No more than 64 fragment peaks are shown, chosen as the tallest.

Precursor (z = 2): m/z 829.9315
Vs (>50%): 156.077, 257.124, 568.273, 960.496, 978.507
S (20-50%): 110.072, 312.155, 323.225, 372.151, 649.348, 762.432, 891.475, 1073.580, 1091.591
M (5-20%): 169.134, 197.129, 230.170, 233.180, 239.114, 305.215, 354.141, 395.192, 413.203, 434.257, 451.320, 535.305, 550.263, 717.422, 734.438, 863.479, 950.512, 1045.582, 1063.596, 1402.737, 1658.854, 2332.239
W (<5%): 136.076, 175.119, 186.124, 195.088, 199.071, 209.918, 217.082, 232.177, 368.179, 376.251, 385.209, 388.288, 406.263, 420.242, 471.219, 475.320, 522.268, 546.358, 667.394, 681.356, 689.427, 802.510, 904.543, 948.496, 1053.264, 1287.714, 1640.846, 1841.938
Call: (tmtpro)-ETNLESIPVDTH
Match confidence: 99%
Other candidates: none
Modifications: a TMTpro tag on the N-terminus; Formula: C65[13C]7H116N16[15N]2O26; Monoisotopic mass: 1657.8484 Da; Mass error: +0.0 ppm; Matched intensity: 84%; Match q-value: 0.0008; Taxon: Python bivittatus; Precursor neutral mass: 1657.848 Da; Specificity: one end was not made by the enzyme; Stretches of unproven order: none
Peak assignments: 110.072 immonium H | 156.077 y1 | 169.134 internal PV-CO | 197.129 internal PV | 199.071 internal ES-H2O | 217.082 internal ES | 239.114 y2-H2O | 257.124 y2 | 305.215 whole tag | 312.155 internal PVD | 354.141 y3-H2O | 372.151 y3 | 406.263 a1 | 413.203 internal PVDT | 434.257 b1 | 471.219 y4 | 535.305 b2 | 550.263 y5-H2O | 568.273 y5 | 649.348 b3 | 681.356 y6 | 734.438 a4 | 762.432 b4 | 863.479 a5 | 891.475 b5 | 950.512 a6 | 960.496 b6-H2O | 978.507 b6 | 1063.596 a7 | 1073.580 b7-H2O | 1091.591 b7 | 1287.714 b9 | 1402.737 b10 | 1658.854 parent

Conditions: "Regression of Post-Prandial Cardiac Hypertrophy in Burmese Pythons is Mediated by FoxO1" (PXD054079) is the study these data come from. Material from Python bivittatus was analysed. Sample conditions: material: heart ventricle tissue; mixed: pooled feeding timepoints (TMT multiplex). Protease used: trypsin. The instrument in this experiment was Q Exactive HF-X. Where isotope peaks gave a fragment's charge, it was converted to its singly charged m/z.